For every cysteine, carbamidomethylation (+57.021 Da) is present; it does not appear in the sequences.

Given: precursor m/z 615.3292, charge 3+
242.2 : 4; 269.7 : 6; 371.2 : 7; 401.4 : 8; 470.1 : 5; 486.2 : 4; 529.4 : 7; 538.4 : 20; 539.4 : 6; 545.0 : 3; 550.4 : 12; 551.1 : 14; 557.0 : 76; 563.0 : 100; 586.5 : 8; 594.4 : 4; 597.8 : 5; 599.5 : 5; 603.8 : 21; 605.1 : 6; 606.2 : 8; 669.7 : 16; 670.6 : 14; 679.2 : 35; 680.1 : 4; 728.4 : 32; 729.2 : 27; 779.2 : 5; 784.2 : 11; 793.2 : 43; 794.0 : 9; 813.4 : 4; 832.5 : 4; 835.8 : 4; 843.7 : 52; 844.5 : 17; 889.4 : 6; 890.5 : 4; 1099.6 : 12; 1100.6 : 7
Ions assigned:
401.4: y_3
538.4: y_4
269.7: y_4^2+
669.7: y_5
832.5: y_6
889.4: y_7
1099.6: y_9
550.4: y_9^2+
679.2: y_11^2+
728.4: y_12^2+
486.2: y_12^3+
793.2: y_13^2+
843.7: y_14^2+
563.0: y_14^3+
586.5: y_15^3+
779.2: b_14^2+
835.8: b_15^2+
784.2: y_13-18^2+
242.2: b_3-18
371.2: b_4-18
539.4: y_4 M+1
890.5: y_7 M+1
1100.6: y_9 M+1
Rank 1: SATEVEKPLGYMHLLR (confidence 99%)
Modifications: none
Chemical formula: C82H134N22O24S
Calculated monoisotopic mass: 1842.9662 Da
Intensity explained: 64%
Cleavages seen: 13 of 15
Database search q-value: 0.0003
From protein: Uncharacterized protein (OsJ_25347, B9FUI2)
Observed mass: 1842.966 Da
Order taken from the database: E6-K7, P8-L9

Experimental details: Sample source (organism): Oryza sativa. Sample details: material: undifferentiated cultured cells; extract: tryptic digest. The digest was prepared with trypsin. Analysis was carried out on LTQ Orbitrap. Fragment m/z values are accurate only to about 0.5.